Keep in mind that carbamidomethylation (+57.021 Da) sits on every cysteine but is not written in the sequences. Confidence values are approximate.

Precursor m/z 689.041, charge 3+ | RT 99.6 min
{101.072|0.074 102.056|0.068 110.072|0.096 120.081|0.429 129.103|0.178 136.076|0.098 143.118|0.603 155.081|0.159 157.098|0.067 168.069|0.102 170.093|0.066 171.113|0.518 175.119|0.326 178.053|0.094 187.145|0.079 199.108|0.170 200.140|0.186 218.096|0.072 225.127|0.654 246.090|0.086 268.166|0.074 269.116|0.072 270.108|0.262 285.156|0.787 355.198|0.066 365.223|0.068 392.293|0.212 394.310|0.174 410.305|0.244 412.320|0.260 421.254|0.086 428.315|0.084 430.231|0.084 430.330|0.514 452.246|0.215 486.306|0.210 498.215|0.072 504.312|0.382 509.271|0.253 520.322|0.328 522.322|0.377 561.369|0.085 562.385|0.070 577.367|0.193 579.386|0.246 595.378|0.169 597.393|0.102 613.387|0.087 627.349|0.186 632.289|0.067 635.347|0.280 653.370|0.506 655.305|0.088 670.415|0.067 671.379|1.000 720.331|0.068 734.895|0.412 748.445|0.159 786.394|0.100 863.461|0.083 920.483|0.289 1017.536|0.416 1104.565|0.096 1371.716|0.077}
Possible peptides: {"GINLPTPPGLSPGDLDVFVR with an M+1 precursor": "high"}
Modifications: none; Monoisotopic mass: 2063.1051 Da; Intensity explained: 42%; Bond coverage: 13 of 19; Organism: Homo sapiens; Neutral mass: 2064.101 Da (M+1 peak)
Labelled peaks: 120.081: imm F | 143.118: a(2) | 171.113: b(2) | 175.119: y(1) | 268.166: PGL internal | 270.108: PGD internal | 285.156: b(3) | 355.198: PGLS internal | 421.254: y(3) | 452.246: PPGLS internal | 498.215: PGDLD internal | 509.271: y(9)++ | 520.322: y(4) | 635.347: y(5) | 734.895: y(14)++ | 748.445: y(6) | 863.461: y(7) | 920.483: y(8) | 1017.536: y(9) | 1104.565: y(10) | 1371.716: y(13)

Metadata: Sample organism: Homo sapiens. Conditions of this sample: material: colon tissue; method: LC-MS/MS, Q Exactive HF. Proteins were digested with trypsin. Peptide fragmentation: HCD.